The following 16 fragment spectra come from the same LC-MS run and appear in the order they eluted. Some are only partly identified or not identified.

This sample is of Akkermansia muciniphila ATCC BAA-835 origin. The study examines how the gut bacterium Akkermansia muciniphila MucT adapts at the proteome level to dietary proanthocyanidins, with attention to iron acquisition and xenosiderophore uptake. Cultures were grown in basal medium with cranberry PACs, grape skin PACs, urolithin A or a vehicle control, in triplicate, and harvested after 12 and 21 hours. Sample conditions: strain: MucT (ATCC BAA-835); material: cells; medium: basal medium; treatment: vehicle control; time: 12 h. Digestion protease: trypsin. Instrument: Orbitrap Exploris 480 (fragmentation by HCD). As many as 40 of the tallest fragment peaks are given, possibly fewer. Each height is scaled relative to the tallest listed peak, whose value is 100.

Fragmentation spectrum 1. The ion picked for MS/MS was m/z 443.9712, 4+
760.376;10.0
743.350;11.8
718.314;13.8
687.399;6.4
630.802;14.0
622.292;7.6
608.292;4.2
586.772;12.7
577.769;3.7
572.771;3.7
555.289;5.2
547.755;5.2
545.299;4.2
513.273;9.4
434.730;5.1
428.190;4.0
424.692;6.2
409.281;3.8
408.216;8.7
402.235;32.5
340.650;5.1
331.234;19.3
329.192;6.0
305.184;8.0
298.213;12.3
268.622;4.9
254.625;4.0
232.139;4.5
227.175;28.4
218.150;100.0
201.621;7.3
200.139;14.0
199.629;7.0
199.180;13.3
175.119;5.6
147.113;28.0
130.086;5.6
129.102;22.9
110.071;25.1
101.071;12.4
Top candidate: ARTPEGMKDGEAQPSAK
Estimated confidence: confident, 99%
Modifications: none
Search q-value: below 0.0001
Neutral mass: 1771.856 Da
Order not shown by the fragments: A1-T3, P4-E5, G6-M7, K8-E11
Fragment matches: imm(Q) 101.07 | y1-H2O+ 129.10 | y1-NH3+ 130.09 | y1+ 147.11 | y2-H2O+ 200.14 | y4++ 201.62 | y2+ 218.15 | y3+ 305.18 | b3+ 329.19 | y4+ 402.24 | b5+ 555.29 | y11-NH3++ 572.77 | b11-H2O++ 577.77 | b11++ 586.77 | b12++ 622.29 | b7+ 743.35

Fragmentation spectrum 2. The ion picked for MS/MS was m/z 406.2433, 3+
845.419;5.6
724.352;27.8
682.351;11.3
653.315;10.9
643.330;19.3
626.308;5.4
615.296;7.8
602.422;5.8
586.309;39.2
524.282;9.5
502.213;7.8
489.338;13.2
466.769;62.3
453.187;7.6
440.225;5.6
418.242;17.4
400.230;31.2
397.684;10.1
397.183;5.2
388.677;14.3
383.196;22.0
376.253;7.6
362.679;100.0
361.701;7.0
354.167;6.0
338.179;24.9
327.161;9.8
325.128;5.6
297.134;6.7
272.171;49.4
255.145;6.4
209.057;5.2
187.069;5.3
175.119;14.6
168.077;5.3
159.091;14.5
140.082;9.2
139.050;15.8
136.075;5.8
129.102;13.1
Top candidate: DKEEILLTKK
Estimated confidence: fairly confident, 90%
Modifications: none
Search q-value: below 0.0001
Neutral mass: 1215.708 Da
Order not shown by the fragments: D1-E4, T8-K10
Fragment matches: y1-H2O+ 129.10 | y3+ 376.25 | y4+ 489.34 | b4+ 502.21 | y5+ 602.42 | b5+ 615.30

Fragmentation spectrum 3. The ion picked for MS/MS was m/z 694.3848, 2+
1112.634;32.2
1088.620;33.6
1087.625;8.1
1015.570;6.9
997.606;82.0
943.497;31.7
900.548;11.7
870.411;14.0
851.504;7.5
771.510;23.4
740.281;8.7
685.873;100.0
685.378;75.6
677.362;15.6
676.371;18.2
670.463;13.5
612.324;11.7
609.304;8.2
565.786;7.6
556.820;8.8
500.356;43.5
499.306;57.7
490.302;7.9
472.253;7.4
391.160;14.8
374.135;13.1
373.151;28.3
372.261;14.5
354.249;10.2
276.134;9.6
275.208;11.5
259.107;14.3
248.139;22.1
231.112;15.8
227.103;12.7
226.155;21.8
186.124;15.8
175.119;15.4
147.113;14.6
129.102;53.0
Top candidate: QFDPETGLPKKK
Estimated confidence: confident, 98%
Modifications: none
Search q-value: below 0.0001
Neutral mass: 1386.755 Da
Order not shown by the fragments: Q1-F2, G7-L8, P9-K10
Fragment matches: y1-H2O+ 129.10 | y1+ 147.11 | PK internal 226.16 | PE internal 227.10 | a2+ 248.14 | b2-NH3+ 259.11 | y2+ 275.21 | b2+ 276.13 | PKK internal 354.25 | b3-H2O+ 373.15 | b3-NH3+ 374.14 | b3+ 391.16 | y9-H2O++ 490.30 | y9++ 499.31 | y4+ 500.36 | y10++ 556.82 | b11-H2O++ 612.32 | y6+ 670.46 | p-H2O++ 685.38 | p-NH3++ 685.87 | y7+ 771.51 | y8+ 900.55 | y9+ 997.61 | y10+ 1112.63

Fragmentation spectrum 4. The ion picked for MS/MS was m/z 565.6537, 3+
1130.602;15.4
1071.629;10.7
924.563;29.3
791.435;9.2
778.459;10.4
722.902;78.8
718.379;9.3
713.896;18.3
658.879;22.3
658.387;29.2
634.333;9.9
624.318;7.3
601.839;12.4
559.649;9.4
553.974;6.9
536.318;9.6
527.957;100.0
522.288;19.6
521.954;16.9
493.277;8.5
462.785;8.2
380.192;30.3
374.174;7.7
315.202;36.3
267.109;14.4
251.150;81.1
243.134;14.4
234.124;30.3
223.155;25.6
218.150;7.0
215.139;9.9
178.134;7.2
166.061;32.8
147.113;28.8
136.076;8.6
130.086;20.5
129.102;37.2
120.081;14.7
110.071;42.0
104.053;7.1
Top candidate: LHELMFPDRKLPAK
Estimated confidence: confident, 99%
Modifications: none
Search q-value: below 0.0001
Neutral mass: 1693.939 Da
Order not shown by the fragments: P7-K10
Fragment matches: imm(M) 104.05 | imm(H) 110.07 | imm(F) 120.08 | y1-H2O+ 129.10 | y1-NH3+ 130.09 | y1+ 147.11 | EL-CO internal 215.14 | y2+ 218.15 | a2+ 223.16 | EL internal 243.13 | b2+ 251.15 | HE internal 267.11 | y3+ 315.20 | ELM internal 374.17 | b3+ 380.19 | y8++ 462.79 | b4+ 493.28 | y13+++ 527.96 | y9++ 536.32 | p-H2O+++ 559.65 | y10++ 601.84 | b5+ 624.32 | b10++ 634.33 | y11++ 658.39 | y12-H2O++ 713.90 | y12++ 722.90 | y13++ 791.44 | y8+ 924.56 | y9+ 1071.63

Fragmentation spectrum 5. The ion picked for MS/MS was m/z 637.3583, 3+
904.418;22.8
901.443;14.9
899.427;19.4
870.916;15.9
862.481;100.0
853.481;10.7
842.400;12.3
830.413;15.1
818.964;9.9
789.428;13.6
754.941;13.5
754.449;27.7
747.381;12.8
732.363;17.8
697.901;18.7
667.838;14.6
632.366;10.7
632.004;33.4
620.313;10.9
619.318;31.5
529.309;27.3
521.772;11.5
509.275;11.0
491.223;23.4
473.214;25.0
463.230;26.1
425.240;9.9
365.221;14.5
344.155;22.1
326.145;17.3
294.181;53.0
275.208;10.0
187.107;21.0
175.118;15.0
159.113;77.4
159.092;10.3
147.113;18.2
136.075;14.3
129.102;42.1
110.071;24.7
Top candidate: SVSELMSLRPEAVHVKK
Estimated confidence: fairly confident, 90%
Modifications: none
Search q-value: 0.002
Neutral mass: 1909.053 Da
Order not shown by the fragments: S1-V2, M6-V15
Fragment matches: imm(H) 110.07 | y1-H2O+ 129.10 | y1+ 147.11 | a2+ 159.11 | b2+ 187.11 | y2+ 275.21 | y12++ 697.90 | y13++ 754.45 | y14++ 818.96 | y15-H2O++ 853.48 | y15++ 862.48

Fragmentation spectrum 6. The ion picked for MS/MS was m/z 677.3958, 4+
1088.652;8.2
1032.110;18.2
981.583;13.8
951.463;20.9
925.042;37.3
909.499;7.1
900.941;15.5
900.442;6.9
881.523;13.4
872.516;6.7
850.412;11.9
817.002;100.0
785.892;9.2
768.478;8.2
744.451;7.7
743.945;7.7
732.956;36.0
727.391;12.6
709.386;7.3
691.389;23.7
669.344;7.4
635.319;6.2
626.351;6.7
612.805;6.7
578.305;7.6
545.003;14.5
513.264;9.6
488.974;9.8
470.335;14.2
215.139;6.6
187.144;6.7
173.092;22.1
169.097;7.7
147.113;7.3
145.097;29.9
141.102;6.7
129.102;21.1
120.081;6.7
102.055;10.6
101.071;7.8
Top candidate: TATGTVLTLSEPAPAWKDRLKPILK
Estimated confidence: confident, 99%
Modifications: none
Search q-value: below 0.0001
Neutral mass: 2705.554 Da
Order not shown by the fragments: T1-A2, T3-V6, P14-K21
Fragment matches: imm(E) 102.06 | y1-H2O+ 129.10 | PA-CO internal 141.10 | a2+ 145.10 | y1+ 147.11 | PA internal 169.10 | b2+ 173.09 | y3++ 187.14 | LT internal 215.14 | y4+ 470.34 | y12+++ 488.97 | b6-H2O+ 513.26 | y14+++ 545.00 | b7-H2O+ 626.35 | y12++ 732.96 | y13++ 768.48 | y14++ 817.00 | y15-H2O++ 872.52 | y15++ 881.52 | y16++ 925.04 | y17++ 981.58 | y18++ 1032.11 | y19++ 1088.65

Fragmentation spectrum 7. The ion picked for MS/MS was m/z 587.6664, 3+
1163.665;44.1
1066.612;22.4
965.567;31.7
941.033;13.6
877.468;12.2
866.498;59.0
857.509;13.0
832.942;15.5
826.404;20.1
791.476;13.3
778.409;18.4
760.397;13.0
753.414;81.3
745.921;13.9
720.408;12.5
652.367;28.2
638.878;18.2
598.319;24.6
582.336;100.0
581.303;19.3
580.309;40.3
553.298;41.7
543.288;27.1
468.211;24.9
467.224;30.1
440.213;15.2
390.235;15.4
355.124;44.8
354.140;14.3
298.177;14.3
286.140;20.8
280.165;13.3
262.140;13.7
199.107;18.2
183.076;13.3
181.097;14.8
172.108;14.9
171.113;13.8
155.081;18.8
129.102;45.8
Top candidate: QAGDLLPTVITVYKDK
Estimated confidence: confident, 99%
Modifications: none
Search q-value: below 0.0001
Neutral mass: 1759.977 Da
Order not shown by the fragments: Q1-L5, D15-K16
Fragment matches: y1-H2O+ 129.10 | PT-CO internal 171.11 | a2+ 172.11 | PT-H2O internal 181.10 | b2-NH3+ 183.08 | PT internal 199.11 | y2+ 262.14 | PTV-H2O internal 280.17 | GDL internal 286.14 | PTV internal 298.18 | b4-H2O+ 354.14 | b4-NH3+ 355.12 | y3+ 390.24 | b5-H2O+ 467.22 | b5-NH3+ 468.21 | y4+ 553.30 | b6-H2O+ 580.31 | y10++ 582.34 | b6+ 598.32 | y11++ 638.88 | y5+ 652.37 | y6+ 753.41 | b8-H2O+ 778.41 | y7+ 866.50 | y8+ 965.57 | y9+ 1066.61 | y10+ 1163.67

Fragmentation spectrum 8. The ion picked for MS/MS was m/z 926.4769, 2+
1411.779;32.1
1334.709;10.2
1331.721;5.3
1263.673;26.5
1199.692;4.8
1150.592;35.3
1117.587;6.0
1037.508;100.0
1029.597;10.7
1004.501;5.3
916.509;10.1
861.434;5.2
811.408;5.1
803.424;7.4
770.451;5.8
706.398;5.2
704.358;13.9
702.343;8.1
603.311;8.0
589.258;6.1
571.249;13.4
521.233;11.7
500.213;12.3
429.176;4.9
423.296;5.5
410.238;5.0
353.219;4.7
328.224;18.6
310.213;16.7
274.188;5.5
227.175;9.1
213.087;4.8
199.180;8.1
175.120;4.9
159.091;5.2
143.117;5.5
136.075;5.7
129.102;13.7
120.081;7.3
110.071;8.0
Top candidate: EYGPAALLPETCVGLYR
Estimated confidence: fairly confident, 90%
Modifications: none
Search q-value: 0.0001
Neutral mass: 1850.939 Da
Order not shown by the fragments: E1-A5, P9-E10, T11-Y16
Fragment matches: imm(Y) 136.08 | y1+ 175.12 | LL-CO internal 199.18 | LL internal 227.18 | PAAL internal 353.22 | b4-H2O+ 429.18 | b5-H2O+ 500.21 | b6-H2O+ 571.25 | b6+ 589.26 | b7+ 702.34 | y7+ 811.41 | y9+ 1037.51 | y10+ 1150.59 | y11+ 1263.67 | y12+ 1334.71

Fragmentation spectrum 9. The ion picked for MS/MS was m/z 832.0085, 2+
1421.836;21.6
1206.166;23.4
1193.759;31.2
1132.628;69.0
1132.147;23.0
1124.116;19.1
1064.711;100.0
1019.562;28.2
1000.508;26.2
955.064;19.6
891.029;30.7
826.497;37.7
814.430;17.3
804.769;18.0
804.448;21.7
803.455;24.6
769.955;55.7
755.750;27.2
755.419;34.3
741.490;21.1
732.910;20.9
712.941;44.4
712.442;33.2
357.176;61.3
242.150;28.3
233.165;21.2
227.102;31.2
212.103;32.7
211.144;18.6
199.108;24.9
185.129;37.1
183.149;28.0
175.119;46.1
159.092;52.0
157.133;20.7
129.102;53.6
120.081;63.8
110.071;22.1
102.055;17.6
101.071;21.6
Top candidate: IQDIEPLISPAILIK
Estimated confidence: fairly confident, 90%
Modifications: none
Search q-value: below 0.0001
Neutral mass: 1662.002 Da
Order not shown by the fragments: I1-Q2, P6-I8, S9-K15
Fragment matches: imm(Q) 101.07 | imm(E) 102.06 | y1-H2O+ 129.10 | b2+ 242.15 | b3+ 357.18 | y7+ 741.49 | y10+ 1064.71 | y11+ 1193.76 | y13+ 1421.84

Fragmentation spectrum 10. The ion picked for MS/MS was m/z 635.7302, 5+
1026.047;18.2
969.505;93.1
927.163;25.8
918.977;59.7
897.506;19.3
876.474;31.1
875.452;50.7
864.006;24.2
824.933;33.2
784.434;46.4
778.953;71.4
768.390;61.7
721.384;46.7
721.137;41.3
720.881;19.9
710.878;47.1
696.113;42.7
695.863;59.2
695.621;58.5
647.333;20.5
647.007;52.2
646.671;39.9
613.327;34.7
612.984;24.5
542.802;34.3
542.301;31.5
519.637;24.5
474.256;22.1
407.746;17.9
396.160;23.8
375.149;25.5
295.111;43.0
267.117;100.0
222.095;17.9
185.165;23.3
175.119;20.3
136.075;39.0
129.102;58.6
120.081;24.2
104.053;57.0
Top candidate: MYTPEFKNILTSTLDGLRAEGLYKEER
Estimated confidence: fairly confident, 90%
Modifications: none
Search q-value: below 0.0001
Neutral mass: 3173.615 Da
Order not shown by the fragments: M1-Y2, P4-I9, G16-E26
Fragment matches: imm(M) 104.05 | imm(F) 120.08 | imm(Y) 136.08 | y1+ 175.12 | a2+ 267.12 | b2+ 295.11 | b3+ 396.16 | y12+++ 474.26 | y16+++ 612.98 | y17+++ 646.67 | y17+++ iso1 647.01 | y12++ 710.88 | y13++ 768.39 | y14++ 824.93 | y15++ 875.45 | y7-H2O+ 876.47 | y16++ 918.98 | y24+++ 927.16 | y17++ 969.51 | y18++ 1026.05

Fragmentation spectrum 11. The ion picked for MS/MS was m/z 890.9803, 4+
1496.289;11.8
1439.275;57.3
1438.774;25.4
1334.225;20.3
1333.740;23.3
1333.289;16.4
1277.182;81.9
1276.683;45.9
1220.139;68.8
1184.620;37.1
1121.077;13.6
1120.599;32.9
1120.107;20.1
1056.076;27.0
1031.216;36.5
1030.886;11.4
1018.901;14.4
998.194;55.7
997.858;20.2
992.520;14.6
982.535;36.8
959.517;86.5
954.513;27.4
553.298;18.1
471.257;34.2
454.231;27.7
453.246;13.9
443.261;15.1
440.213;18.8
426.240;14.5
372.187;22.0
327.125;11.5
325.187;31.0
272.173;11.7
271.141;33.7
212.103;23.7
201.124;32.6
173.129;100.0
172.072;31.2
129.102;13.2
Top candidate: SIGNVVDPNLLAEQFGPEPVRYYLVRDITTGK
Estimated confidence: fairly confident, 90%
Modifications: none
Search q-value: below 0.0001
Neutral mass: 3559.892 Da
Order not shown by the fragments: S1-I2, G3-N4, P8-L10, G16-K32
Fragment matches: y1-H2O+ 129.10 | GN internal 172.07 | a2+ 173.13 | b2+ 201.12 | PN internal 212.10 | GNV internal 271.14 | PNL internal 325.19 | b4+ 372.19 | DPNL internal 440.21 | a5+ 443.26 | b5-H2O+ 453.25 | b5-NH3+ 454.23 | b5+ 471.26 | b6-NH3+ 553.30 | y25+++ 959.52 | y17++ 982.54 | y26+++ 997.86 | y26+++ iso1 998.19 | y27+++ 1030.89 | y27+++ iso1 1031.22 | y18++ 1056.08 | y19++ 1120.11 | y20++ 1184.62 | y21++ 1220.14 | y22++ 1276.68 | y22++ iso1 1277.18 | y25++ 1438.77 | y25++ iso1 1439.28 | y26++ 1496.29

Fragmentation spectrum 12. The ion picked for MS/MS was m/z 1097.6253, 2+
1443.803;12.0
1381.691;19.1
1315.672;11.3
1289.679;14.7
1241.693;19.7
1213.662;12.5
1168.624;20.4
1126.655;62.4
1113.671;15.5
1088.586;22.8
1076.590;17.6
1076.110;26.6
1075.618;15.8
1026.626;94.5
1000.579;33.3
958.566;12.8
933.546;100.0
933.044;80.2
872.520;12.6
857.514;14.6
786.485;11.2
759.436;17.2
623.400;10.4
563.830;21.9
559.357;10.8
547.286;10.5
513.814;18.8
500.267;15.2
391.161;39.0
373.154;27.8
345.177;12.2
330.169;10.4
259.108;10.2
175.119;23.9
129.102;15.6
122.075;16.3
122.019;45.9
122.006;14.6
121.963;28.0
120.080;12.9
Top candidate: TIDIGIAAQVADGVMVPVLRR
Estimated confidence: tentative, 60%
Lower-ranked matches: something unlisted [tentative, 40%]
Neutral mass: 2193.236 Da
Fragment matches: y1+ 175.12 | b3+ 330.17 | b5+ 500.27 | y5-NH3+ 623.40 | y18++ 933.04 | y18++ iso1 933.55 | y9+ 1026.63 | b12+ 1168.62

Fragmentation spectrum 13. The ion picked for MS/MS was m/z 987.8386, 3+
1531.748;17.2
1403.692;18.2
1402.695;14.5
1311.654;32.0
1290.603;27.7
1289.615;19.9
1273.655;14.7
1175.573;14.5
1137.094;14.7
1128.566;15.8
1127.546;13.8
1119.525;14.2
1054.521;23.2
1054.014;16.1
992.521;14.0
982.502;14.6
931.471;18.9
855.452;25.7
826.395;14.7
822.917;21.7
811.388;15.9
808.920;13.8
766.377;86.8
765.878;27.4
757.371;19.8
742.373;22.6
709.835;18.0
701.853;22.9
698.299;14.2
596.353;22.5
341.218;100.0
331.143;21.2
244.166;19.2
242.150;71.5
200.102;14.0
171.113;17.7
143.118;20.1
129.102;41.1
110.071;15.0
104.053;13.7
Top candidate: AVIDQYFKYLVEAGGSDLHLSEGQPPK
Estimated confidence: fairly confident, 90%
Modifications: none
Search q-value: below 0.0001
Neutral mass: 2960.494 Da
Order not shown by the fragments: A1-V2, I3-Y9, L10-V11, E12-L18, S21-Q24, P26-K27
Fragment matches: imm(H) 110.07 | y1-H2O+ 129.10 | a2+ 143.12 | b2+ 171.11 | y2+ 244.17 | y3+ 341.22 | y7+ 742.37 | y16++ 811.39 | y8+ 855.45 | y9+ 992.52 | b19++ 1054.01 | y20-NH3++ 1054.52 | b9+ 1128.57 | y23-NH3++ 1273.66 | y14-H2O+ 1403.69

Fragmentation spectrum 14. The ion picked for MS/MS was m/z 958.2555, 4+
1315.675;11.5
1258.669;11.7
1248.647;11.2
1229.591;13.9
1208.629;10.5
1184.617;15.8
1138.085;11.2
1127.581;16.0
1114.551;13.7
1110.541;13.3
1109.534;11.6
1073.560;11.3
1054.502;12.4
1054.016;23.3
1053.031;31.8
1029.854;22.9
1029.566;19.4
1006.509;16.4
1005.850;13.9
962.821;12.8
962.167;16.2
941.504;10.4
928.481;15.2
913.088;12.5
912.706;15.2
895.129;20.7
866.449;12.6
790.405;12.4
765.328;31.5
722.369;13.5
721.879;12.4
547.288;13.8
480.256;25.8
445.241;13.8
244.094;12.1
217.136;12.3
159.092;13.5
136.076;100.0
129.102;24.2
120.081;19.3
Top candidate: KHQDMLITFLNTLGIPHDGNGIVNELPETLDKEK
Estimated confidence: tentative, 60%
Lower-ranked matches: something unlisted [tentative, 40%]
Neutral mass: 3828.993 Da
Fragment matches: imm(F) 120.08 | y1-H2O+ 129.10 | y8++ 480.26 | b12++ 721.88 | b7+ 866.45 | y8-H2O+ 941.50 | y19++ 1053.03 | y21++ 1138.09 | b22++ 1208.63 | y11+ 1315.68

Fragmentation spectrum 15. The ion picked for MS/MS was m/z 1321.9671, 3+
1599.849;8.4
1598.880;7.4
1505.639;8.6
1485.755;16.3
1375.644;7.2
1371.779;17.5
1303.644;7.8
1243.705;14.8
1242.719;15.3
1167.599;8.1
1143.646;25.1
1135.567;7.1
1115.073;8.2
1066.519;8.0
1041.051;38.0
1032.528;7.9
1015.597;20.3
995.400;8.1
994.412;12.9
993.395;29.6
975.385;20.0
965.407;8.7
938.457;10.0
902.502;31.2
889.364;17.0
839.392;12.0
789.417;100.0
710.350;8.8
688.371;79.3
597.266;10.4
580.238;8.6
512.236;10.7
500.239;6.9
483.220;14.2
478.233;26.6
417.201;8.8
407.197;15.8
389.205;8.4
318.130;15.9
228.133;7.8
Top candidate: TTDVTGCCTLPEGVEMVM[Oxidation]PGDNVNLEVQLITPIAMEK
Estimated confidence: tentative, 45%
Lower-ranked matches: TTDVTGCCTLPEGVEM[Oxidation]VMPGDNVNLEVQLITPIAMEK [tentative, 40%]
Too few site-determining ions to place the modification firmly.
Neutral mass: 3962.879 Da
Fragment matches for the leading candidate: NL internal 228.13 | b3+ 318.13 | a4+ 389.21 | y3+ 407.20 | b4+ 417.20 | y4+ 478.23 | PGDNV internal 483.22 | b5-H2O+ 500.24 | PEGVE internal 512.24 | PGDNVN internal 597.27 | y6+ 688.37 | y7+ 789.42 | y8+ 902.50 | y9+ 1015.60 | y19-NH3++ 1032.53 | y19++ 1041.05 | y10+ 1143.65 | y11+ 1242.72 | y14+ 1598.88

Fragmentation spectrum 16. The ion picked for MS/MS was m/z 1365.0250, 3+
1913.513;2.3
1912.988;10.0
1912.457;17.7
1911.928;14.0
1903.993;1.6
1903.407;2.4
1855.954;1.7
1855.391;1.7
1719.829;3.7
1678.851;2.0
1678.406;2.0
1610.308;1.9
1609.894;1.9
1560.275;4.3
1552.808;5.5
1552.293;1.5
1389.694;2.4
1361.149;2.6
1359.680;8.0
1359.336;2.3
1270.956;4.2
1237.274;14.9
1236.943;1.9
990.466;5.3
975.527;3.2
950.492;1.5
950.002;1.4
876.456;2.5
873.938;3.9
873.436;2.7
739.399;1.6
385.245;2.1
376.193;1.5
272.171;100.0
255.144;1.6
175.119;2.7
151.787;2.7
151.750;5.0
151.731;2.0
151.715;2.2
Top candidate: LGITPQEHVNNITGQFLALWDRLGISNDGWASTTDPR
Estimated confidence: tentative, 60%
Lower-ranked matches: something unlisted [tentative, 40%]
Neutral mass: 4092.053 Da
Fragment matches: y1+ 175.12 | y2-NH3+ 255.14 | y2+ 272.17 | b4+ 385.25 | b7+ 739.40 | y16++ 873.44 | y16++ iso1 873.94 | b8+ 876.46 | b9+ 975.53 | y9+ 990.47 | p-NH3+++ 1359.34 | p-NH3+++ iso1 1359.68 | b28++ 1552.29